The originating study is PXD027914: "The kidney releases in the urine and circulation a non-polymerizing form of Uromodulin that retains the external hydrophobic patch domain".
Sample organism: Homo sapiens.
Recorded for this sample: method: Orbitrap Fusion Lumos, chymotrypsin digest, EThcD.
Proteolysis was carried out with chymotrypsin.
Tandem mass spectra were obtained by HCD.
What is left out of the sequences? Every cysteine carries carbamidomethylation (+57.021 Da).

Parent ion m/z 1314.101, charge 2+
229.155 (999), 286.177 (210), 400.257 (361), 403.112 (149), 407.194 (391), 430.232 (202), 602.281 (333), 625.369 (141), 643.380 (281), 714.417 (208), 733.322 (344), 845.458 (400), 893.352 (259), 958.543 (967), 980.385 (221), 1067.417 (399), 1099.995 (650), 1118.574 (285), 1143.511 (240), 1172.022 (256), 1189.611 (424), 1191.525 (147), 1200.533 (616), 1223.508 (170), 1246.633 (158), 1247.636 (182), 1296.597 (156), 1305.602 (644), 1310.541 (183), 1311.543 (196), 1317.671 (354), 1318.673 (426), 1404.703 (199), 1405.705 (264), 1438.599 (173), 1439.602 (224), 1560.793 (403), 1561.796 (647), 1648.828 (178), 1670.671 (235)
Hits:
#1 GTKIKDAMICAGASGVSSCMGDSGGPL: almost certain
Modified residues: only the fixed ones
Chemical formula: C105H179N31O39S4
Calculated monoisotopic mass: 2626.1859 Da
Share of listed intensity explained: 78%
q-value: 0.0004
Protein match: Chymotrypsinogen A (P00766)
Position in protein: 173-199
Species: Bos taurus
Stretches of unproven order: G1-I4, K5-D6, G15-V16, G21-D22, S23-G24, P26-L27
Ions assigned:
- 229.155: y2 +PL
- 286.177: y3 +G
- 430.232: y5 +SG
- 602.281: y7 +GD
- 733.322: y8 +M
- 893.352: y9 +C
- 980.385: y10 +S
- 1067.417: y11 +S
- 1223.508: y13 +GV
- 1310.541: y14 +S
- 1438.599: y16 +GA
- 400.257: b4
- 643.380: b6 +KD
- 714.417: b7 +A
- 845.458: b8 +M
- 958.543: b9 +I
- 1118.574: b10 +C
- 1189.611: b11 +A
- 1246.633: b12 +G
- 1317.671: b13 +A
- 1404.703: b14 +S
- 1560.793: b16 +GV
- 625.369: b6-H2O
- 1191.525: b25-NH3++
- 1305.602: precursor-NH3++
- 1247.636: b12 13C
- 1311.543: y14 13C
- 1318.673: b13 13C
- 1405.705: b14 13C
- 1439.602: y16 13C
- 1561.796: b16 13C